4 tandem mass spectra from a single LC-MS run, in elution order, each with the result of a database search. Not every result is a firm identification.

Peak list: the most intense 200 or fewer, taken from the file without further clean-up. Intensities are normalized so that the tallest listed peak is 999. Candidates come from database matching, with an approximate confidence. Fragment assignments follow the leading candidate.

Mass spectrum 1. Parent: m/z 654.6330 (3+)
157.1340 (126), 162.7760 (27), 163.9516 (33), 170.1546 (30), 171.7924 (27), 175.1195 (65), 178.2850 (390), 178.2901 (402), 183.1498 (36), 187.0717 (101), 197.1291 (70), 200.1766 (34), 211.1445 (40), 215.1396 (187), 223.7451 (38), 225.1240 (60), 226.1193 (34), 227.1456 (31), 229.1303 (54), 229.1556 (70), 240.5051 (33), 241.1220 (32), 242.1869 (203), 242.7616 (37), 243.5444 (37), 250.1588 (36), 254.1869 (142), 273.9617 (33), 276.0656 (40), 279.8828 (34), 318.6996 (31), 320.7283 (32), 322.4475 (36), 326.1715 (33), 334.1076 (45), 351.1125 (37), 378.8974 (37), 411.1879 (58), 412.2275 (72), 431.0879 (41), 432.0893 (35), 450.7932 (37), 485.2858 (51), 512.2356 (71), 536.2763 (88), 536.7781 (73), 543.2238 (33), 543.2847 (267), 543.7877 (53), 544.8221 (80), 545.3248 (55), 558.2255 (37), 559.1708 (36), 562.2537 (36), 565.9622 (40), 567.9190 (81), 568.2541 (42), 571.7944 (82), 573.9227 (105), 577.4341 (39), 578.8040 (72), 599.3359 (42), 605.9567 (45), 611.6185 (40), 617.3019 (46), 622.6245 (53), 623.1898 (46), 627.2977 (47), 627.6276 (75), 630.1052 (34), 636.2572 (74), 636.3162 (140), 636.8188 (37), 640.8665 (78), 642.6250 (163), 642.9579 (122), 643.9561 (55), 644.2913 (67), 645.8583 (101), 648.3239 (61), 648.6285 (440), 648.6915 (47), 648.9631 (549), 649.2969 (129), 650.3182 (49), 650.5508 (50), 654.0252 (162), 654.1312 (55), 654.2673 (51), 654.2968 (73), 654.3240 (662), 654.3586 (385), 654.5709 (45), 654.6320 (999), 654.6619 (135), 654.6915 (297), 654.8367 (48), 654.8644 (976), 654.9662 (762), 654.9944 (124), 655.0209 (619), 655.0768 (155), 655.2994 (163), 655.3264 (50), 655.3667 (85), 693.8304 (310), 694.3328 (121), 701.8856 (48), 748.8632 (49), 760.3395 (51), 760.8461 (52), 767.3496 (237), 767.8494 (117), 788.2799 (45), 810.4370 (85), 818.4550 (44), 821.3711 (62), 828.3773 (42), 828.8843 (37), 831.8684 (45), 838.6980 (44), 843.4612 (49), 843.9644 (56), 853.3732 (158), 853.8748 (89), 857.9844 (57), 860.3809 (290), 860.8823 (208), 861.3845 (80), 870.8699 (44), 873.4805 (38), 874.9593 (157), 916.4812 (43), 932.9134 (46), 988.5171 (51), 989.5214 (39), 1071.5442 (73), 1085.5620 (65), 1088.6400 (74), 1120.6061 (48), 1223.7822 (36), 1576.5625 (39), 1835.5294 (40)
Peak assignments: 175.12: y(1); 215.14: a(2); 225.12: b(2)-H2O; 334.11: int GEM(+15.99); 411.19: b(4)-H2O; 512.24: b(5)-CH4SO; 543.28: y(9)²⁺; 543.79: y(9)²⁺ isotope; 558.23: b(5)-H2O; 573.92: y(15)³⁺; 578.80: y(10)²⁺; 611.62: y(16)³⁺; 636.32: y(11)²⁺; 636.82: y(11)²⁺ isotope; 648.63: precursor-H2O³⁺; 648.96: precursor-H2O³⁺ isotope; 649.30: precursor-H2O³⁺ 2nd isotope; 654.63: precursor³⁺; 693.83: y(12)²⁺; 694.33: y(12)²⁺ isotope; 767.35: y(13)²⁺; 767.85: y(13)²⁺ isotope; 788.28: b(7)-H2O; 828.38: y(15)-CH4SO²⁺; 828.88: y(15)-CH4SO²⁺ isotope; 831.87: y(14)²⁺; 860.38: y(15)²⁺; 860.88: y(15)²⁺ isotope; 861.38: y(15)²⁺ 2nd isotope; 873.48: y(7); 988.52: y(8); 989.52: y(8) isotope; 1085.56: y(9)
First choice: ELGEM(+15.99)DDAPDENE(+14.02)ALKR
Confidence: 0.40
Close rivals: ELGEM(+15.99)DDAPDE(+14.02)NEALKR 0.40; ELGEM(+15.99)DDAPDENEALK(+14.02)R 0.05

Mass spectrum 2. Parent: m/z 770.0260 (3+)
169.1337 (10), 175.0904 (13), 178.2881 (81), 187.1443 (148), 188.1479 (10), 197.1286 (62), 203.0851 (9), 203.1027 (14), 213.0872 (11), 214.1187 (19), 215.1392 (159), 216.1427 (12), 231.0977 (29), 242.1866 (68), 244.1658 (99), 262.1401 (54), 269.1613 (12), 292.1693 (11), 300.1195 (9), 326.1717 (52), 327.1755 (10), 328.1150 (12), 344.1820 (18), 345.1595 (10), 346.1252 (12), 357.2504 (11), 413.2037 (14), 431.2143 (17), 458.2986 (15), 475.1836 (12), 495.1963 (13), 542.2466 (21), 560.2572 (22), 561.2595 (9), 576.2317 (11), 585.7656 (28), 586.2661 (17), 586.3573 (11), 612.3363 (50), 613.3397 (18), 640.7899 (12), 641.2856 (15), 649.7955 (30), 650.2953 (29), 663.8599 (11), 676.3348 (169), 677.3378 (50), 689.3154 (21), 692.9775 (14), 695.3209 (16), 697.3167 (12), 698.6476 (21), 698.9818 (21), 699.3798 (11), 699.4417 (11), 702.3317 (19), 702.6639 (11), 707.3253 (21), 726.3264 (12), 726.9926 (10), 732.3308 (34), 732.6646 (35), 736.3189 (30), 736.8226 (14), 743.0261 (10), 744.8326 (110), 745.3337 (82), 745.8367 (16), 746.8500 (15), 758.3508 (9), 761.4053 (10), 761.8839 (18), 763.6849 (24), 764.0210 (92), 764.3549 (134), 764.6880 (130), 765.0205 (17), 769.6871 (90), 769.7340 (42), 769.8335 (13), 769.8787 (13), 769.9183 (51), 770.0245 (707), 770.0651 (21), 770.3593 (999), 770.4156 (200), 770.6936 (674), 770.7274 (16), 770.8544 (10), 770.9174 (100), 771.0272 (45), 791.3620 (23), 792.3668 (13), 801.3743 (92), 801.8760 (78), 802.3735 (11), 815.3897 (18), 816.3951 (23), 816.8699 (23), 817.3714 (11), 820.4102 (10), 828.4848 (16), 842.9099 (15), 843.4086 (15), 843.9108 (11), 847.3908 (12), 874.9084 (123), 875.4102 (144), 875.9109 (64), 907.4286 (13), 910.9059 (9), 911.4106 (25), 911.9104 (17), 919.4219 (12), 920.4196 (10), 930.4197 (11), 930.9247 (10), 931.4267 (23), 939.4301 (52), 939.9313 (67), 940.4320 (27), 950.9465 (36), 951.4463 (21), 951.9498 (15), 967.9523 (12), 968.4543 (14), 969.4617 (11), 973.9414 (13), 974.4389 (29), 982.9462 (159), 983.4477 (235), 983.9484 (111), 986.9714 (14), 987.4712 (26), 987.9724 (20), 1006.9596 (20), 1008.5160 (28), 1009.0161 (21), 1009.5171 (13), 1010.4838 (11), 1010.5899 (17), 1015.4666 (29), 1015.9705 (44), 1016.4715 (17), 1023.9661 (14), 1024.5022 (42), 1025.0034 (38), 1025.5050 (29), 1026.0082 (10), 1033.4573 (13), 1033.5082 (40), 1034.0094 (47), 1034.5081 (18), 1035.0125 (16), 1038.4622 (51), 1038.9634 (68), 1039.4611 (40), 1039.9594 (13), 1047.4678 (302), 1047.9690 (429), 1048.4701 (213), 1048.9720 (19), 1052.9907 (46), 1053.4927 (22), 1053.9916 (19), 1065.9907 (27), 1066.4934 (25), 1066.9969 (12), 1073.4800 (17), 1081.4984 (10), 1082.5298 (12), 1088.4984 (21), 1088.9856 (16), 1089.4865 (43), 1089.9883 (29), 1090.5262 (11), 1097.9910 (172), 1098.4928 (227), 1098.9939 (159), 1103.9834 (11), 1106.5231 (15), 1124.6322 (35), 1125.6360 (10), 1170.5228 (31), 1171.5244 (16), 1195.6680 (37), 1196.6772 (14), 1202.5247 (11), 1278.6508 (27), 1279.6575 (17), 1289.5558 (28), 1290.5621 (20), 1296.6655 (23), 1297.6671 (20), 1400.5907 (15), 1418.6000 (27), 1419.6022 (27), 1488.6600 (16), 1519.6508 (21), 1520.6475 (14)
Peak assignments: 187.14: a(2); 188.15: a(2) isotope; 197.13: b(2)-H2O; 203.10: int TE-CO; 213.09: int DP; 215.14: b(2); 216.14: b(2) isotope; 231.10: int TE; 262.14: y(2); 326.17: b(3)-H2O; 327.18: b(3)-H2O isotope; 328.12: int ESE-H2O; 344.18: b(3); 346.13: int ESE; 413.20: b(4)-H2O; 431.21: b(4); 495.20: int HNQD; 542.25: b(5)-H2O; 560.26: b(5); 561.26: b(5) isotope; 585.77: y(10)²⁺; 586.27: y(10)²⁺ isotope; 612.34: y(6)-CH4SO; 613.34: y(6)-CH4SO isotope; 640.79: y(11)-H2O²⁺; 641.29: y(11)-NH3²⁺; 649.80: y(11)²⁺; 650.30: y(11)²⁺ isotope; 676.33: y(6); 677.34: y(6) isotope; 689.32: b(6)-H2O; 695.32: b(11)²⁺; 698.65: y(17)³⁺; 698.98: y(17)³⁺ isotope; 707.33: b(6); 732.33: y(18)³⁺; 732.66: y(18)³⁺ isotope; 736.32: y(12)-NH3²⁺; 736.82: y(12)-NH3²⁺ isotope; 744.83: y(12)²⁺; 745.33: y(12)²⁺ isotope; 745.84: y(12)²⁺ 2nd isotope; 764.02: precursor-H2O³⁺; 764.35: precursor-H2O³⁺ isotope; 764.69: precursor-H2O³⁺ 2nd isotope; 765.02: precursor-H2O³⁺ 3rd isotope; 770.02: precursor³⁺; 770.36: precursor³⁺ isotope; 770.69: precursor³⁺ 2nd isotope; 791.36: y(7); 792.37: y(7) isotope; 801.37: y(13)²⁺; 801.88: y(13)²⁺ isotope; 802.37: y(13)²⁺ 2nd isotope; 816.87: b(13)²⁺; 817.37: b(13)²⁺ isotope; 820.41: b(7); 842.91: y(14)-CH4SO²⁺; 843.41: y(14)-CH4SO²⁺ isotope; 843.91: y(14)-CH4SO²⁺ 2nd isotope; 874.91: y(14)²⁺; 875.41: y(14)²⁺ isotope; 875.91: y(14)²⁺ 2nd isotope; 907.43: y(15)-CH4SO²⁺; 919.42: y(8); 920.42: y(8) isotope; 930.42: y(15)-H2O²⁺; 930.92: y(15)-H2O²⁺ isotope; 939.43: y(15)²⁺; 939.93: y(15)²⁺ isotope; 940.43: y(15)²⁺ 2nd isotope; 950.95: y(16)-CH4SO²⁺; 951.45: y(16)-CH4SO²⁺ isotope; 951.95: y(16)-CH4SO²⁺ 2nd isotope; 969.46: y(9)-CH4SO; 973.94: y(16)-H2O²⁺; 974.44: b(16)²⁺; 982.95: y(16)²⁺; 983.45: y(16)²⁺ isotope; 983.95: y(16)²⁺ 2nd isotope; 1010.48: b(8); 1015.47: y(17)-CH4SO²⁺; 1015.97: y(17)-CH4SO²⁺ isotope; 1016.47: y(17)-CH4SO²⁺ 2nd isotope; 1023.97: b(17)²⁺; 1033.46: y(9); 1038.46: y(17)-H2O²⁺; 1038.96: y(17)-H2O²⁺ isotope; 1039.46: y(17)-H2O²⁺ 2nd isotope; 1039.96: y(17)-H2O²⁺ 3rd isotope; 1047.47: y(17)²⁺; 1047.97: y(17)²⁺ isotope; 1048.47: y(17)²⁺ 2nd isotope; 1048.97: y(17)²⁺ 3rd isotope; 1065.99: y(18)-CH4SO²⁺; 1066.49: y(18)-CH4SO²⁺ isotope; 1067.00: y(18)-CH4SO²⁺ 2nd isotope; 1088.99: y(18)-H2O²⁺; 1089.49: y(18)-NH3²⁺; 1089.99: y(18)-NH3²⁺ isotope; 1097.99: y(18)²⁺; 1098.49: y(18)²⁺ isotope; 1098.99: y(18)²⁺ 2nd isotope; 1106.52: y(10)-CH4SO; 1170.52: y(10); 1171.52: y(10) isotope; 1488.66: y(12)
First choice: ITESEFLW(+3.99)QHNQDPM(+15.99)AVDK
Confidence: 0.90

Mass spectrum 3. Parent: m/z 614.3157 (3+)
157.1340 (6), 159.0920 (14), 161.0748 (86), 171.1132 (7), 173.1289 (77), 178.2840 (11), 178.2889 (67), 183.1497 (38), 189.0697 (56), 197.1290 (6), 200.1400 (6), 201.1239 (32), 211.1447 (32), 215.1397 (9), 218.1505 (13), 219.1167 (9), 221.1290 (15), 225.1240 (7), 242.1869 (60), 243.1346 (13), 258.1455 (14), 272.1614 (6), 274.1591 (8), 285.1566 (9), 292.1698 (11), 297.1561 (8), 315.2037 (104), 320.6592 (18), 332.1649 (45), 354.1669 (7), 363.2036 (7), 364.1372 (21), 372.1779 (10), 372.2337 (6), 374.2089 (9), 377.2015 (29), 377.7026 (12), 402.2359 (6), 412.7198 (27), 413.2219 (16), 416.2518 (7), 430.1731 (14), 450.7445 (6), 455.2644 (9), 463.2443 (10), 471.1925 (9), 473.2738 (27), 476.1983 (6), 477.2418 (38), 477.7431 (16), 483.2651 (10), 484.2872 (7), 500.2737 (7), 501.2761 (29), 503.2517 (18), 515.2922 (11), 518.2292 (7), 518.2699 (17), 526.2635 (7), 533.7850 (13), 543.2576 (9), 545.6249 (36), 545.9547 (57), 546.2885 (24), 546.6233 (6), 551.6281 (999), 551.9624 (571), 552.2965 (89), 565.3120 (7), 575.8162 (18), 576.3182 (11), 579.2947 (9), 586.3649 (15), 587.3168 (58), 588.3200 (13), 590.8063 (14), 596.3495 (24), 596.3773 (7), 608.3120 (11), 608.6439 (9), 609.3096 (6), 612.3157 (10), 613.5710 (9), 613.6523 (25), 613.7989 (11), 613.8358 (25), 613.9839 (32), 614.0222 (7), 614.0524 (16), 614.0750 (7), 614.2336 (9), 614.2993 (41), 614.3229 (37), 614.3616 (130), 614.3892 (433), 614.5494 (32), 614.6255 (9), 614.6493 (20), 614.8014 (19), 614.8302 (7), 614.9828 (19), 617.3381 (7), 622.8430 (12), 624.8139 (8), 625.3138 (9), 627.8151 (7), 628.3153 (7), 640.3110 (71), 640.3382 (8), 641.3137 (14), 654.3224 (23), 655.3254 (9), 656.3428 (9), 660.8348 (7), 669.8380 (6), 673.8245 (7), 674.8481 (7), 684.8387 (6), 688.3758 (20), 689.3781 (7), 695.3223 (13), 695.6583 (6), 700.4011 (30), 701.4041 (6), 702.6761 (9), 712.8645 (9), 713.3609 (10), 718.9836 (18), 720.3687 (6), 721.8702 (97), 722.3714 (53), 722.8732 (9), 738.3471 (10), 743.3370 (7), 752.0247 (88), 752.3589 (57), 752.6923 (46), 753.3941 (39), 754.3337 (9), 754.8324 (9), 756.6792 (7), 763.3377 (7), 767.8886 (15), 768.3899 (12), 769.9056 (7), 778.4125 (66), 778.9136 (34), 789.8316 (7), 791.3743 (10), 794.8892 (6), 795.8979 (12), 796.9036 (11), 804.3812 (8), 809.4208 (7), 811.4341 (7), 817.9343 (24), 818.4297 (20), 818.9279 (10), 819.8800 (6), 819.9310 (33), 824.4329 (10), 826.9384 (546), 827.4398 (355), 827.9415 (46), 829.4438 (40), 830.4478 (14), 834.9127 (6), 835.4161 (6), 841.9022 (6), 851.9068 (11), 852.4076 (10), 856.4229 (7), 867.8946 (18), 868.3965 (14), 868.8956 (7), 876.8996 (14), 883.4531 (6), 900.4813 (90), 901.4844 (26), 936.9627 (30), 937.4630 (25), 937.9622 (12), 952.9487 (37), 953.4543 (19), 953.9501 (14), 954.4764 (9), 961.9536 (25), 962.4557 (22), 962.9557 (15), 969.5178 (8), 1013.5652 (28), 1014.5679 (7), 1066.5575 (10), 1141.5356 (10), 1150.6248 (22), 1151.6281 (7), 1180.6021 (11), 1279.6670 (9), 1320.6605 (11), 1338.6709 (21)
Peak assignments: none
First choice: no confident match

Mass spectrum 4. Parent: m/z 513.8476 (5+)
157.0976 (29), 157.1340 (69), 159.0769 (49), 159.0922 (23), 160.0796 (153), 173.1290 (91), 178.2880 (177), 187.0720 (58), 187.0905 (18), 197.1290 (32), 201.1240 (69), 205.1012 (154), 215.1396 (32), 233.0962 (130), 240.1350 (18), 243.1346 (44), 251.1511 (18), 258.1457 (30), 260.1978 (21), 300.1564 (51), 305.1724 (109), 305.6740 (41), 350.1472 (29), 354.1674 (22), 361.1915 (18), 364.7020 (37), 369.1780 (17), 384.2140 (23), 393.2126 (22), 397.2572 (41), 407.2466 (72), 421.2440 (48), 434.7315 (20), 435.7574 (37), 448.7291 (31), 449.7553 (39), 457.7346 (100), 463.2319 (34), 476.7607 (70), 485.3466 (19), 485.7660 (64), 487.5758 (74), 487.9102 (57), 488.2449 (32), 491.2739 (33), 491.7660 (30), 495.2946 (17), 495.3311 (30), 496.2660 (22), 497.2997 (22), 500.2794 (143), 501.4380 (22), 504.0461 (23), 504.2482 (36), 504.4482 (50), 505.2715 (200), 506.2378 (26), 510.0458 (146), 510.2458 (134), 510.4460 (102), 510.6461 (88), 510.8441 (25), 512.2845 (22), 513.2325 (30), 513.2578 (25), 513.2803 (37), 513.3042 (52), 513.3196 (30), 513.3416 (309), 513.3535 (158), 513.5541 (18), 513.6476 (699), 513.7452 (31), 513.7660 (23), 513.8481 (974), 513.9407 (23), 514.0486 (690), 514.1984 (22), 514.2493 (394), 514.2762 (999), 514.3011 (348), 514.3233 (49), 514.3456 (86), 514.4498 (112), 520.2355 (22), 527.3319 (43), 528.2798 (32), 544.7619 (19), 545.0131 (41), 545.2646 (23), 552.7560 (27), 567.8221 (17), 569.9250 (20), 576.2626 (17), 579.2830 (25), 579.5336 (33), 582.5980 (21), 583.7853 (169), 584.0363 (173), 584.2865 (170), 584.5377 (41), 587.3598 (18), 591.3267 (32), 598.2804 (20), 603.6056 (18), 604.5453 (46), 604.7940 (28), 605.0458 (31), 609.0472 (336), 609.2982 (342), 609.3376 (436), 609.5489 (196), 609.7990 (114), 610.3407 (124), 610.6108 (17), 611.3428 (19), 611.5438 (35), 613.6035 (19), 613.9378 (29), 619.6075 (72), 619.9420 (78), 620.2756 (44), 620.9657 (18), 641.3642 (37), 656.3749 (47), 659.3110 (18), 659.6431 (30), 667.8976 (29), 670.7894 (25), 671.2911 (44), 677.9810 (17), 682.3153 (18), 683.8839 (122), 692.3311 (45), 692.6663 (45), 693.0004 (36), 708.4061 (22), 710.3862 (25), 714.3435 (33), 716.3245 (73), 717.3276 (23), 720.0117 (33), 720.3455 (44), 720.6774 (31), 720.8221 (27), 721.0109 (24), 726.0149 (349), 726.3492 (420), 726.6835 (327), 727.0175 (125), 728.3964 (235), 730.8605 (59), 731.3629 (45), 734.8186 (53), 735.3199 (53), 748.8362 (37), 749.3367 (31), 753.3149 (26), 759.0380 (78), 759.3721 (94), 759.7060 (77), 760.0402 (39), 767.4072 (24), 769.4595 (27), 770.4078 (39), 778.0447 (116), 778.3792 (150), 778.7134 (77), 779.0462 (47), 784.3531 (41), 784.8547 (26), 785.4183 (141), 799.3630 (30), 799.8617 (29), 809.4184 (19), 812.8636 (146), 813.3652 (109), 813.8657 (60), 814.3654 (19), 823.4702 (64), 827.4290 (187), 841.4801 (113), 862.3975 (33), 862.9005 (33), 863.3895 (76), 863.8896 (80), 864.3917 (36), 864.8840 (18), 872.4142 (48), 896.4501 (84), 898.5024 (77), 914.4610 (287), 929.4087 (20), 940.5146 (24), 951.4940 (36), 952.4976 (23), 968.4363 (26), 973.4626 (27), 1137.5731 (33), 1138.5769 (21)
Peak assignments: 159.09: Imm-W; 205.10: a(2); 233.10: b(2); 240.14: int TGV-H2O; 258.15: int TGV; 260.20: y(2); 305.17: y(5)²⁺; 305.67: y(5)²⁺ isotope; 350.15: int PDH; 397.26: y(3); 463.23: int PDHL; 487.58: y(11)³⁺; 487.91: y(11)³⁺ isotope; 488.24: y(11)³⁺ 2nd isotope; 510.05: precursor-H2O⁵⁺; 510.25: precursor-NH3⁵⁺; 510.45: precursor-NH3⁵⁺ isotope; 510.65: precursor-NH3⁵⁺ 2nd isotope; 510.84: precursor-NH3⁵⁺ 3rd isotope; 513.65: precursor⁵⁺; 513.85: precursor⁵⁺ isotope; 514.05: precursor⁵⁺ 2nd isotope; 514.25: precursor⁵⁺ 3rd isotope; 552.76: b(10)²⁺; 591.33: y(5)-H2O; 609.34: y(5); 610.34: y(5) isotope; 611.34: y(5) 2nd isotope; 619.61: b(15)³⁺; 619.94: b(15)³⁺ isotope; 620.28: b(15)³⁺ 2nd isotope; 620.97: y(14)³⁺; 659.31: y(15)³⁺; 659.64: y(15)³⁺ isotope; 692.33: y(16)³⁺; 692.67: y(16)³⁺ isotope; 693.00: y(16)³⁺ 2nd isotope; 708.41: y(6); 726.01: y(17)³⁺; 726.35: y(17)³⁺ isotope; 726.68: y(17)³⁺ 2nd isotope; 727.02: y(17)³⁺ 3rd isotope; 730.86: y(11)²⁺; 731.36: y(11)²⁺ isotope; 759.04: y(18)³⁺; 759.37: y(18)³⁺ isotope; 759.71: y(18)³⁺ 2nd isotope; 760.04: y(18)³⁺ 3rd isotope; 778.04: y(19)³⁺; 778.38: y(19)³⁺ isotope; 778.71: y(19)³⁺ 2nd isotope; 779.05: y(19)³⁺ 3rd isotope; 951.49: y(8); 952.50: y(8) isotope; 1137.57: y(9); 1138.58: y(9) isotope
First choice: MTGVTVDREDWHWDQVPDHLK as its M+1 isotope
Confidence: 0.99

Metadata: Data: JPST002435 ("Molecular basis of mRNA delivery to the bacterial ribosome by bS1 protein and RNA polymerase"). Source species: Escherichia coli. Recorded for this sample: fraction: peptide SEC fraction 9. Peptides were produced with trypsin as the protease. Precursors were fragmented using HCD; instrument: Orbitrap Fusion Lumos.